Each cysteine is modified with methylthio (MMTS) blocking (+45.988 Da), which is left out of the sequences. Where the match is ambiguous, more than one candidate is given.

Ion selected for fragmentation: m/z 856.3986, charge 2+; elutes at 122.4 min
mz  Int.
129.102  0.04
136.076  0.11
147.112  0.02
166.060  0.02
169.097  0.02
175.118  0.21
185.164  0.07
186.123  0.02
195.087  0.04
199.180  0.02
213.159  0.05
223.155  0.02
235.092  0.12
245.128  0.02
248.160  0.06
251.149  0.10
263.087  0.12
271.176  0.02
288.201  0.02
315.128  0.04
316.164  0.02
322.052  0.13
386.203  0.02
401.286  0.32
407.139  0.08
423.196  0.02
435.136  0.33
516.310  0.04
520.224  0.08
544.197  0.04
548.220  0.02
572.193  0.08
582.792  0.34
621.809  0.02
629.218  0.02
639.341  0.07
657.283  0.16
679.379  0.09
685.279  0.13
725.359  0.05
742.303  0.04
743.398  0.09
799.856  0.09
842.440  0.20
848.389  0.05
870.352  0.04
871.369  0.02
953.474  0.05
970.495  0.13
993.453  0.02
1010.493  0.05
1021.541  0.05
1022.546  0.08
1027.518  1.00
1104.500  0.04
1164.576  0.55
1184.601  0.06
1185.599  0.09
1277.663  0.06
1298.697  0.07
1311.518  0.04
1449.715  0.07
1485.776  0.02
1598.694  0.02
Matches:
#1 ICGDIHGQYYDLLR | very strong, 99%
Modified residues: only the fixed ones | Monoisotopic mass: 1710.7858 Da | Precursor error: -1.8 ppm | Matched intensity: 81% | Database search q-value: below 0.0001 | Measured neutral mass: 1710.783 Da
Labelled peaks:
1027.518,y8
1164.576,y9
582.792,y9^2
435.136,b4
401.286,y3
175.118,y1
842.440,y6
657.283,a6
685.279,b6
970.495,y7
322.052,internal CGD
263.087,b2
235.092,a2
136.076,Imm-Y
251.149,internal IH
679.379,y5
799.856,y13^2
520.224,a5
407.139,a4
639.341,y10^2
1449.715,y12
1277.663,y10
725.359,y12^2
1010.493,y8-NH3
953.474,y7-NH3
195.087,internal HG
870.352,b8
1311.518,b11
516.310,y4
742.303,b7
288.201,y2
271.176,y2-NH3
423.196,internal GDIH
1598.694,y13
223.155,internal IH-CO
548.220,b5

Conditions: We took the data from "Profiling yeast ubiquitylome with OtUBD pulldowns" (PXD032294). The specimen is from Saccharomyces cerevisiae. Sample details: material: whole cell lysate, affinity pulldown eluate; medium: YPD; time: mid-exponential phase. The proteins underwent trypsin digestion. The instrument in this experiment was Q Exactive.